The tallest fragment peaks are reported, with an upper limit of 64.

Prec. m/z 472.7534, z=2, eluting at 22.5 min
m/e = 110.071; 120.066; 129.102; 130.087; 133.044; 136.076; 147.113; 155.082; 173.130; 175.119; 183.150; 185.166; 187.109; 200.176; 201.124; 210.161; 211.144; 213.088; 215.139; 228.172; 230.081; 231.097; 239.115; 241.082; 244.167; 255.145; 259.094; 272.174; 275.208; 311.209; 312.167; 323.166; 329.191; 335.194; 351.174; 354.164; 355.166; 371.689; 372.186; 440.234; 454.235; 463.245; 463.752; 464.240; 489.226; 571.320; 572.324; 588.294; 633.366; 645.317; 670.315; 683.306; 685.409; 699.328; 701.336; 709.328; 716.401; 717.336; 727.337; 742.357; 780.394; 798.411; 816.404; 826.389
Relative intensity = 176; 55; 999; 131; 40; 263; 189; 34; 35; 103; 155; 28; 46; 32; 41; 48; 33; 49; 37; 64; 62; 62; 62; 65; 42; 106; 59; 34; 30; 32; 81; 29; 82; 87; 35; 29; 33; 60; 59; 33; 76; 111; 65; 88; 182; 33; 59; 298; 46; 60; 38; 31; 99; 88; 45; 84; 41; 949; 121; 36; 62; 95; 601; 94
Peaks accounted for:
175.119,y1 +R
329.191,y3 +PG
489.226,y4 +C[+57.0215]
588.294,y5 +V
717.336,y6 +E
816.404,y7 +V
228.172,b2 +KV
312.167,y3-NH3
699.328,y6-H2O
210.161,b2-H2O
211.144,b2-NH3
200.176,a2
463.752,parent-H2O^2+
464.240,parent-NH3^2+
133.044,imm C(cam)
Proposed peptide: KVEVC[+57.0215]PGR, probability 0.98
Formula: C39H69N13O12S
Monoisotopic mass: 943.4909 Da
Backbone bonds with an ion: 6 of 7
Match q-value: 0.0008
Observed mass: 943.492 Da

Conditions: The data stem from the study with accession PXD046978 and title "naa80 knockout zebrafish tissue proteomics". Species sampled: Danio rerio. The digest was prepared with trypsin. Measured on Orbitrap Exploris 480 (HCD).